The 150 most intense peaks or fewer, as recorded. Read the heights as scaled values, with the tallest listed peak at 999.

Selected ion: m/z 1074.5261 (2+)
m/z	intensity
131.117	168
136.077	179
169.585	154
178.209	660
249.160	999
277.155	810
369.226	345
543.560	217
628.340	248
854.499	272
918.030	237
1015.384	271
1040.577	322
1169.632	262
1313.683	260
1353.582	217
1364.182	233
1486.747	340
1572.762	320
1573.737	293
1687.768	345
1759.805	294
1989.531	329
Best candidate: YLLADSGDGSEADLLGTTPPR
How sure: 0.90
Molecular formula: C92H146N24O35 | Precursor error: -0.3 ppm | Share of listed intensity explained: 56% | Cleavages seen: 9 of 20 | Measured neutral mass: 2147.038 Da
Matched peaks:
136.077	imm(Y)
249.160	a2
277.155	b2
369.226	y3
628.340	y6
854.499	y8
1040.577	y10
1169.632	y11
1313.683	y13
1572.762	y16
1687.768	y17

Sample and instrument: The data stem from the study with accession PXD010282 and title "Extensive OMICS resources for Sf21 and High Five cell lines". Organisms in this study: Spodoptera frugiperda and Trichoplusia ni. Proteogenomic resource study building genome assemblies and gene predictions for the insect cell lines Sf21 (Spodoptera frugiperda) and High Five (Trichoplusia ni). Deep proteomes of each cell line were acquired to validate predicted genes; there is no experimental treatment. The sample: strain: High Five; material: cells; extract: tryptic peptides, high pH reversed-phase prefractionated; method: MaxQuant Andromeda peak list, HCD FTMS. The protease used was trypsin. Charge deconvolution was applied to those fragments whose charge was readable.